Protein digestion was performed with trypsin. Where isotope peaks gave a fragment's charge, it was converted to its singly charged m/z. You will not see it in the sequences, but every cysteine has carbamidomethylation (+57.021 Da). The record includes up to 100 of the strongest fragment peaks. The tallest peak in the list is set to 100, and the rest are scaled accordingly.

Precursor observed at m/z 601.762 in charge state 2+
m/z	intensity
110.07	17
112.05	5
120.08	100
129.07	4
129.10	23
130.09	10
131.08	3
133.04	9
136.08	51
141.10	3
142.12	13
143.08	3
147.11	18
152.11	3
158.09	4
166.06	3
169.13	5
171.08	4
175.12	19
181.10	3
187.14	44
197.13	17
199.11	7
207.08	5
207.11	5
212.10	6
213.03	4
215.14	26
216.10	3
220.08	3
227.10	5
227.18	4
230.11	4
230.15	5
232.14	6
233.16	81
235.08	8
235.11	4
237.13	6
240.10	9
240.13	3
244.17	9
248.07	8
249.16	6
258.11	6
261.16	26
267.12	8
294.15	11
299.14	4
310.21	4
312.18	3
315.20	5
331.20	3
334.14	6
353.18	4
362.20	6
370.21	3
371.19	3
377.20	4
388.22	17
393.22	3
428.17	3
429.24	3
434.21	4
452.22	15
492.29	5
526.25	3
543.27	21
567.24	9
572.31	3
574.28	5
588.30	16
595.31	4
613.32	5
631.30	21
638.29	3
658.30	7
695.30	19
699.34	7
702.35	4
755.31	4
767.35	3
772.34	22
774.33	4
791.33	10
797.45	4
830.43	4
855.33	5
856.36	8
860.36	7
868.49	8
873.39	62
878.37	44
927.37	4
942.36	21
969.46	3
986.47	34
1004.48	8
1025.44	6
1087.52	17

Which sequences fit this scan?
LFSCGADGTM(+15.99)K (very strong)

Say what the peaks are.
{"120.08": "imm(F)", "233.16": "a2", "878.37": "y9-64", "261.16": "b2", "129.10": "y1-18", "942.36": "y9", "631.30": "y7-64", "695.30": "y7", "147.11": "y1", "388.22": "y4-64", "452.22": "y4", "294.15": "y2", "791.33": "y8-64", "130.09": "y1-17", "133.04": "imm(C(cam))", "567.24": "y5", "1025.44": "y10-64", "855.33": "y8", "574.28": "y6-64", "230.15": "y2-64", "434.21": "y4-18", "638.29": "y6", "428.17": "y8(2+)", "331.20": "y3-64"}

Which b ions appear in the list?
b2.

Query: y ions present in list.
y1, y2, y4, y5, y6, y7, y8 and y9.

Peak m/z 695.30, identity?
For m/z 695.30, the assignment is y7: the last 7 residues (GADGTMK), charge 1+.

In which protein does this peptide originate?
DmX-like protein 2 isoform X1 (LOC118274276, A0A9R0EAA2, Spodoptera frugiperda), residues 3194 to 3204 (other genes whose proteins hold it: 1).